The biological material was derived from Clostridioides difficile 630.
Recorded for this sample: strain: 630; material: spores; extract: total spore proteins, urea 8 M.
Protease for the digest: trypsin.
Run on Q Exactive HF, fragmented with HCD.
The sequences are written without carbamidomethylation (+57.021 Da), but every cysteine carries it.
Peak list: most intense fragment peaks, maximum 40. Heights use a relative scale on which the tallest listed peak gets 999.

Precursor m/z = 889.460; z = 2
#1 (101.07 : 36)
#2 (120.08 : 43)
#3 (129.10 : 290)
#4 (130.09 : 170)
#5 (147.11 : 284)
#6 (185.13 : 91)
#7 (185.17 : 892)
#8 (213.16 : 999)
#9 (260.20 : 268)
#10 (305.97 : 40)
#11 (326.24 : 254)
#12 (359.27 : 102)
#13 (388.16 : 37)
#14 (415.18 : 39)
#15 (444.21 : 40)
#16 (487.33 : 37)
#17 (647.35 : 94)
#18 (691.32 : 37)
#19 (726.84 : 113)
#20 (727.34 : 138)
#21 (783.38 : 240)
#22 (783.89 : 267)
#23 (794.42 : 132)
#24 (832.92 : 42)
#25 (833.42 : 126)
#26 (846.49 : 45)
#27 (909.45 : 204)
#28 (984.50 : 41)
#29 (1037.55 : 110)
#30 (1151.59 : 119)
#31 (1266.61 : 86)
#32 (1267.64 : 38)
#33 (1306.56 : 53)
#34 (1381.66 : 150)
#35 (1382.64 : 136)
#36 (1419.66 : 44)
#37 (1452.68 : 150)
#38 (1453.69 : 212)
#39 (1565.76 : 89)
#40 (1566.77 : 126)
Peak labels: 147.11 -> y1 +K, 260.20 -> y2 +L, 359.27 -> y3 +V, 487.33 -> y4 +Q, 647.35 -> y5 +C, 794.42 -> y6 +F, 909.45 -> y7 +D, 1037.55 -> y8 +K, 1151.59 -> y9 +N, 1266.61 -> y10 +D, 1381.66 -> y11 +D, 691.32 -> y11^2+, 1452.68 -> y12 +A, 726.84 -> y12^2+, 1565.76 -> y13 +L, 783.38 -> y13^2+, 832.92 -> y14^2+ +V, 213.16 -> b2 +IV, 326.24 -> b3 +L, 984.50 -> b9, 1419.66 -> b12 +FCQ, 129.10 -> y1-18, 130.09 -> y1-17, 185.17 -> a2, 185.13 -> int. LA, 388.16 -> int. CQV, 415.18 -> int. LADD, 101.07 -> imm Q, 120.08 -> imm F, 727.34 -> y12^2+ 13C, 783.89 -> y13^2+ 13C, 1453.69 -> y12 13C, 1566.77 -> y13 13C
Ranking:
#1 IVLADDNKDFCQVLK | confident
Modified residues: only the fixed ones
Chemical formula: C78H128N20O25S
Theoretical neutral mass: 1776.9080 Da
Intensity explained: 93%
Measured neutral mass: 1776.905 Da
Residues whose order the peaks leave open: none